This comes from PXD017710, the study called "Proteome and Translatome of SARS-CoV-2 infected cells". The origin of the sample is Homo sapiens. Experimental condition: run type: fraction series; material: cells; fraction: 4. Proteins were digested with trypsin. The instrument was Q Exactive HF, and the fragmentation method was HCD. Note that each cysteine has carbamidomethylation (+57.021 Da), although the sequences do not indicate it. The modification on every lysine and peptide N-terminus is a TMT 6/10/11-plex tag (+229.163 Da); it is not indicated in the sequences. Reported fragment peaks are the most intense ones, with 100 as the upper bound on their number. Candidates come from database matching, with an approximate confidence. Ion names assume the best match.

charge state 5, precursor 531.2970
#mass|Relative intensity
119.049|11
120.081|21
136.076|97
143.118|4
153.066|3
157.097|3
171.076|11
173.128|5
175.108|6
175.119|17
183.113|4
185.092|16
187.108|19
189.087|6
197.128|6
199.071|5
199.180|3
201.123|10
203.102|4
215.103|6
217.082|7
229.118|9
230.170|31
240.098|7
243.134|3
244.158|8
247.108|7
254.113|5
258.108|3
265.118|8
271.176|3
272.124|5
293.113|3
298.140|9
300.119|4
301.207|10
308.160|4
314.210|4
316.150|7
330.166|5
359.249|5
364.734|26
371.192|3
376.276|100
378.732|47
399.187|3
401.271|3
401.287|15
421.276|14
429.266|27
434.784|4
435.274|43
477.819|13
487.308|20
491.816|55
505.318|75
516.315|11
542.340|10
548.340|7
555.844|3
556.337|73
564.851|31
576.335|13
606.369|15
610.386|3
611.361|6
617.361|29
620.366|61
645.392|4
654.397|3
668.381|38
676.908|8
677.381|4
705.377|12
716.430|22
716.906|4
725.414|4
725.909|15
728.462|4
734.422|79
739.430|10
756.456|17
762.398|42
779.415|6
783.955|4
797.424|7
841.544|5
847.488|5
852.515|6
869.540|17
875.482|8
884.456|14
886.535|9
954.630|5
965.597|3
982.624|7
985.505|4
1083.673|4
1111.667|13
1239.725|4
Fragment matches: 376.28 = y1 | 136.08 = immonium Y | 734.42 = b10(2+) | 505.32 = y2 | 556.34 = b7(2+) | 620.37 = b8(2+) | 491.82 = b6(2+) | 378.73 = b4(2+) | 435.27 = b5(2+) | 762.40 = y11-H2O(2+) | 668.38 = y3 | 230.17 = whole tag | 487.31 = y2-H2O | 187.11 = DV-CO internal | 756.46 = b4 | 869.54 = b5 | 185.09 = TT-H2O internal | 725.91 = b10-NH3(2+) | 884.46 = y5 | 1111.67 = b7 | 171.08 = TS-H2O internal | 201.12 = VT internal | 739.43 = b4-NH3 | 229.12 = LD internal | 298.14 = DVT-H2O internal | 244.16 = y2-H2O(2+) | 676.91 = b9(2+) | 265.12 = EY-CO internal | 240.10 = QE-H2O internal | 217.08 = SE internal | 797.42 = y4 | 316.15 = DVT internal | 982.62 = b6 | 215.10 = DV internal | 611.36 = b8-H2O(2+) | 852.52 = b5-NH3 | 189.09 = TS internal | 779.42 = y4-H2O | 175.11 = TT-CO internal | 841.54 = a5 | 173.13 = VT-CO internal | 954.63 = a6 | 199.07 = SE-H2O internal | 359.25 = y1-NH3 | 985.51 = y6 | 314.21 = b3(2+) | 1083.67 = a7 | 728.46 = a4 | 783.96 = b11(2+) | 1239.73 = b8 | 203.10 = TT internal | 183.11 = VT-H2O internal | 725.41 = b10-H2O(2+) | 371.19 = IQE internal | 293.11 = EY internal | 243.13 = EI internal | 610.39 = b3-NH3 | 965.60 = b6-NH3 | 258.11 = QE internal
Best match: RIQEIIEQLDVTTSEYEK
Match confidence: very high
Modified residues: only the fixed ones
Molecular formula: C111[13C]8H196N26[15N]2O39
Calculated mass: 2651.4424 Da
Precursor error: +2.4 ppm
Share of listed intensity explained: 73%
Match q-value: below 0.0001
Protein's organism: Homo sapiens
Neutral mass: 2651.449 Da